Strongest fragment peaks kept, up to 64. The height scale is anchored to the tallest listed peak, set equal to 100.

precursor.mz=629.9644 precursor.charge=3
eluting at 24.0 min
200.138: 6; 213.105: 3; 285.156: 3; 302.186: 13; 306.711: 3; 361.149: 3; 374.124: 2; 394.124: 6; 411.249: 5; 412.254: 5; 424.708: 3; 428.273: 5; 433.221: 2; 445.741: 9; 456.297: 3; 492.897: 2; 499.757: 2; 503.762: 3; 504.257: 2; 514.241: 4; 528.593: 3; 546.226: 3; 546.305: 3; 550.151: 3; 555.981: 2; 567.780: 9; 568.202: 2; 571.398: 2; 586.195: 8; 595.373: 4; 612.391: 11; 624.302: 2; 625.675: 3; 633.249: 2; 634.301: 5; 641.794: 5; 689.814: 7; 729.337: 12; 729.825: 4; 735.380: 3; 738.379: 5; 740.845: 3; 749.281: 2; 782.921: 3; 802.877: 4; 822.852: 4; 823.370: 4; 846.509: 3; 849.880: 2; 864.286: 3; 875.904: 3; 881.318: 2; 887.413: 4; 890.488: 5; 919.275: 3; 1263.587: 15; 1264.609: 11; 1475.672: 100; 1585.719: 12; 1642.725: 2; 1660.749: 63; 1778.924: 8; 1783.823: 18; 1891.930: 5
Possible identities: {"NLGQPDEEDYDAIPRR": 0.99}
PTMs: none; Molecular formula: C79H122N24O30; Calculated monoisotopic mass: 1886.8759 Da; Precursor error: -2.4 ppm; Bond coverage: 10 of 15; Taxon: Escherichia coli; Observed mass: 1886.871 Da; Peptide ends: one end was not made by the enzyme; Residues whose order the peaks leave open: E8-D9, Y10-D11, A12-I13, P14-R16
Identified fragments:
200.138: 6 "a2"; 213.105: 3 "?"; 285.156: 3 "b3"; 302.186: 13 "?"; 306.711: 3 "?"; 361.149: 3 "?"; 374.124: 2 "?"; 394.124: 6 "int. DYD"; 411.249: 5 "y3-NH3"; 412.254: 5 "?"; 424.708: 3 "?"; 428.273: 5 "y3"; 433.221: 2 "?"; 445.741: 9 "y7^2"; 456.297: 3 "?"; 492.897: 2 "?"; 499.757: 2 "?"; 503.762: 3 "?"; 504.257: 2 "?"; 514.241: 4 "?"; 528.593: 3 "?"; 546.226: 3 "?"; 546.305: 3 "?"; 550.151: 3 "?"; 555.981: 2 "?"; 567.780: 9 "y9^2"; 568.202: 2 "?"; 571.398: 2 "?"; 586.195: 8 "int. PDEED"; 595.373: 4 "y5-NH3"; 612.391: 11 "y5"; 624.302: 2 "?"; 625.675: 3 "?"; 633.249: 2 "?"; 634.301: 5 "?"; 641.794: 5 "?"; 689.814: 7 "y11^2"; 729.337: 12 "y12-H2O^2"; 729.825: 4 "y12-NH3^2"; 735.380: 3 "?"; 738.379: 5 "?"; 740.845: 3 "?"; 749.281: 2 "?"; 782.921: 3 "?"; 802.877: 4 "?"; 822.852: 4 "?"; 823.370: 4 "?"; 846.509: 3 "?"; 849.880: 2 "?"; 864.286: 3 "?"; 875.904: 3 "?"; 881.318: 2 "?"; 887.413: 4 "y15^2"; 890.488: 5 "y7"; 919.275: 3 "?"; 1263.587: 15 "y10"; 1264.609: 11 "?"; 1475.672: 100 "y12"; 1585.719: 12 "y13-H2O"; 1642.725: 2 "y14-H2O"; 1660.749: 63 "y14"; 1778.924: 8 "?"; 1783.823: 18 "?"; 1891.930: 5 "?"

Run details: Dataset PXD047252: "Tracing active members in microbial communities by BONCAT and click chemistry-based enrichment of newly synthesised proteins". The study covers Saccharomyces cerevisiae and Escherichia coli str. K-12 substr. W3110. The study develops a workflow to enrich newly synthesised proteins labelled by BONCAT (azidohomoalanine) using click chemistry and streptavidin affinity capture for metaproteomics. It was tested on a mixture of AHA-labelled E. coli shifted from glucose to lactose and unlabelled yeast. It was then applied to a laboratory biogas reactor community shifted from glucose to ethanol. Conditions of this sample: extract: newly synthesised protein eluate (amino acid-blocked streptavidin beads). The digestion used trypsin. Run on Bruker Daltonics timsTOF series.